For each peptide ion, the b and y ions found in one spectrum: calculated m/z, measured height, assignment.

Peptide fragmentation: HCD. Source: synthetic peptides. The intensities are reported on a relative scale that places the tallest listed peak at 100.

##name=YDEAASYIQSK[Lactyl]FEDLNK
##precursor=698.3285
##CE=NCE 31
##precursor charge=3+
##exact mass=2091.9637
| m/z (Th) | int [%] | label |
| ---: | ---: | ---: |
| 765.378 | 100 | y6 |
| 1052.526 | 80 | y8 |
| 618.309 | 62 | y5 |
| 489.267 | 62 | y4 |
| 279.098 | 58 | b2 |
| 261.156 | 52 | y2 |
| 147.113 | 30 | y1 |
| 408.140 | 27 | b3 |
| 479.177 | 26 | b4 |
| 965.494 | 24 | y7 |
| 374.240 | 21 | y3 |
| 1180.584 | 18 | y9 |
| 800.310 | 16 | b7 |
| 637.246 | 14 | b6 |
| 1293.668 | 12 | y10 |
| 550.214 | 11 | b5 |
| 131.081 | 10 | y2^2 |
| 913.394 | 10 | b8 |
| 1041.452 | 6 | b9 |
| 1456.732 | 5 | y11 |
| 383.193 | 4 | y6^2 |
| 1543.764 | 3 | y12 |
| 647.338 | 2 | y10^2 |
| 245.137 | 2 | y4^2 |
| 590.796 | 1 | y9^2 |

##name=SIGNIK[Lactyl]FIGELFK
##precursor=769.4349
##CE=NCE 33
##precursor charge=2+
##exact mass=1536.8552
| m/z (Th) | int [%] | label |
| ---: | ---: | ---: |
| 1053.598 | 100 | y8 |
| 853.482 | 89 | y7 |
| 593.329 | 62 | y5 |
| 201.123 | 42 | b2 |
| 706.413 | 40 | y6 |
| 1337.746 | 31 | y11 |
| 294.181 | 30 | y2 |
| 372.188 | 25 | b4 |
| 1166.682 | 23 | y9 |
| 485.272 | 19 | b5 |
| 407.265 | 19 | y3 |
| 147.113 | 18 | y1 |
| 258.145 | 13 | b3 |
| 536.308 | 9 | y4 |
| 1280.725 | 5 | y10 |
| 527.303 | 5 | y8^2 |
| 685.388 | 4 | b6 |
| 583.845 | 3 | y9^2 |
| 832.456 | 3 | b7 |
| 945.540 | 1 | b8 |
| 566.306 | 1 | b10^2 |
| 669.377 | 1 | y11^2 |

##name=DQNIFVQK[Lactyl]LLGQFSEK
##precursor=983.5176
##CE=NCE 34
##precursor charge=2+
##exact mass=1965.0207
| m/z (Th) | int [%] | label |
| ---: | ---: | ---: |
| 244.093 | 100 | b2 |
| 358.136 | 88 | b3 |
| 695.336 | 63 | y6 |
| 808.420 | 35 | y7 |
| 921.504 | 34 | y8 |
| 471.220 | 29 | b4 |
| 1121.620 | 25 | y9 |
| 147.113 | 24 | y1 |
| 1348.747 | 24 | y11 |
| 1495.816 | 24 | y12 |
| 510.256 | 23 | y4 |
| 1249.679 | 23 | y10 |
| 363.187 | 20 | y3 |
| 1045.531 | 10 | b8 |
| 618.288 | 8 | b5 |

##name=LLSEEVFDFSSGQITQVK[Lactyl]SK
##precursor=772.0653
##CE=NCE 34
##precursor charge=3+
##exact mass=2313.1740
| m/z (Th) | int [%] | label |
| ---: | ---: | ---: |
| 762.436 | 100 | y6 |
| 434.261 | 64 | y3 |
| 875.520 | 48 | y7 |
| 533.329 | 36 | y4 |
| 227.175 | 30 | b2 |
| 234.145 | 26 | y2 |
| 661.388 | 25 | y5 |
| 933.456 | 22 | b8 |
| 147.113 | 21 | y1 |
| 671.361 | 15 | b6 |
| 1060.600 | 13 | y9 |
| 1147.632 | 12 | y10 |
| 314.207 | 10 | b3 |
| 1234.664 | 8 | y11 |
| 1254.589 | 8 | b11 |